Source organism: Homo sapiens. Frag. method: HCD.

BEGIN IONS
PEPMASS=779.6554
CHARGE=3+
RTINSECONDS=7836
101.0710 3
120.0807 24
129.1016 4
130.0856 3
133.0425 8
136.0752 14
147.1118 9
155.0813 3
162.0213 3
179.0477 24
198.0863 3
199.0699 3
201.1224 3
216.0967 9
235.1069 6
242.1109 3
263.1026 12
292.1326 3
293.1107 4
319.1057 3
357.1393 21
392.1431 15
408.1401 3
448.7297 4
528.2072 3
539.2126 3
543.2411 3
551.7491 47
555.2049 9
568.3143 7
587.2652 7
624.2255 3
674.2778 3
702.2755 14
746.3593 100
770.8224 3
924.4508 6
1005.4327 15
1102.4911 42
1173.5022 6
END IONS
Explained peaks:
y1 +C(+57.02)	179.05
y2 +L	292.13
y6	746.36
y9 +GSD	1005.43
y10 +P	1102.49
y10 2+	551.75
y11 2+ +A	587.27
b2 +FD	263.10
b3 +E	392.14
b4 +Y	555.20
b5 +F	702.28
y10-NH3 2+	543.24
a2	235.11
a5	674.28
int(PG)	155.08
int(SQ-H2O)	198.09
int(SQ)	216.10
int(PGS)	242.11
int(EY)	293.11
int(SC(+57.02)A)	319.11
int(PGSD)	357.14
int(DEY)	408.14
int(PRSNL)	568.31
immonium Q	101.07
immonium F	120.08
immonium C(cam)	133.04
immonium Y	136.08
Matches:
1. FDEYFSQSC(+57.02)APGSDPRSNLC(+57.02), 99%
Modified residues: carbamidomethylation on C9 and carbamidomethylation on C20
Elemental formula: C98H141N27O36S2
Protein: Lactotransferrin (LTF, P02788)
Protein's organism: Homo sapiens
Measured neutral mass: 2335.944 Da